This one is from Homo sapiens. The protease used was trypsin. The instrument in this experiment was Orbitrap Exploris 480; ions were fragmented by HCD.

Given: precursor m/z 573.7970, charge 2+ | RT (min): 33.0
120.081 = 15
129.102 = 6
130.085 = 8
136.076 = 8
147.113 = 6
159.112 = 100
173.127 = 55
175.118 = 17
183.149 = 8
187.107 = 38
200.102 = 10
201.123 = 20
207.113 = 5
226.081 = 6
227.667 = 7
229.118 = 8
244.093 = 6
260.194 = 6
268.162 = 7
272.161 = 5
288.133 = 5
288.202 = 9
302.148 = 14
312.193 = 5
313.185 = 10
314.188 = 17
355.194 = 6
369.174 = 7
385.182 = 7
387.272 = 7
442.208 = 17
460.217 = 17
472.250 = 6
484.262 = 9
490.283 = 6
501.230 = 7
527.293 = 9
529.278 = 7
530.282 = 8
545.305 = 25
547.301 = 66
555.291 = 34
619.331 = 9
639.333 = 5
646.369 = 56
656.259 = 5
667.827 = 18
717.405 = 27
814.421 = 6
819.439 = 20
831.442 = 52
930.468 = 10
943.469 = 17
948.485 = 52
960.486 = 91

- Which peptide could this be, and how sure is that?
  SVENAVC[+57.0215]VLR (prob. 0.99)

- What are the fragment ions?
  175.118 (y1), 288.202 (y2), 387.272 (y3), 547.301 (y4), 646.369 (y5), 717.405 (y6), 831.442 (y7), 960.486 (y8), 530.282 (y9^2), 187.107 (b2), 501.230 (b5), 814.421 (y7-17), 943.469 (y8-17), 159.112 (a2), 201.123 (VE-28 internal), 226.081 (EN-18 internal), 229.118 (VE internal), 244.093 (EN internal)